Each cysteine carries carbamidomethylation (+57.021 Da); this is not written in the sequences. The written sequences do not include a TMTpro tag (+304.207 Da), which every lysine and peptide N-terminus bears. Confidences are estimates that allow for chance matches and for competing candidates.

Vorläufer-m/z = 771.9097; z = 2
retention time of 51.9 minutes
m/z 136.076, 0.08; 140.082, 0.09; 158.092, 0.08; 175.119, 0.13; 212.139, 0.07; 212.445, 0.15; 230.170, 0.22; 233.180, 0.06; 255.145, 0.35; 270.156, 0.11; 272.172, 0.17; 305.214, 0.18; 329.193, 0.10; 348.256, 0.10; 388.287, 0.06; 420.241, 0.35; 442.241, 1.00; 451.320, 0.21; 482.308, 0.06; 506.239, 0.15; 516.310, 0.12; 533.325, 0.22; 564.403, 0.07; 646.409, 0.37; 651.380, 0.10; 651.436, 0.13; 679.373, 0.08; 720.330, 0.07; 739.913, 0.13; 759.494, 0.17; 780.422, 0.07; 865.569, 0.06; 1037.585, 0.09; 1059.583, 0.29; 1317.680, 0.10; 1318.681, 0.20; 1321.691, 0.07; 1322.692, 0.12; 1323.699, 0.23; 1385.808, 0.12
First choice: DLLIYDSM[+15.9949]PR (99%)
Modified residues: oxidation on M8
Monoisotopic mass: 1541.8084 Da
Precursor mass error: -2.3 ppm
Share of listed intensity explained: 59%
Bond coverage: 7 of 9
Species: Rattus norvegicus
Neutral mass: 1541.805 Da
Annotation: y4-CH4SO (442.24); b3 (646.41); y2-NH3 (255.15); b1 (420.24); y9-CH4SO (1059.58); b2 (533.33); whole tag (305.21); y2 (272.17); b4 (759.49); y4 (506.24); y1 (175.12); precursor-CH4SO 2+ (739.91); b6 (1037.59); y1-NH3 (158.09); imm(Y) (136.08); y6-CH4SO (720.33)

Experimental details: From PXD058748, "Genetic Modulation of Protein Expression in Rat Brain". The sample derives from Rattus norvegicus. Sample details: material: whole brain. Proteins were cut into peptides with trypsin. The instrument was Orbitrap Fusion, and the fragmentation method was HCD.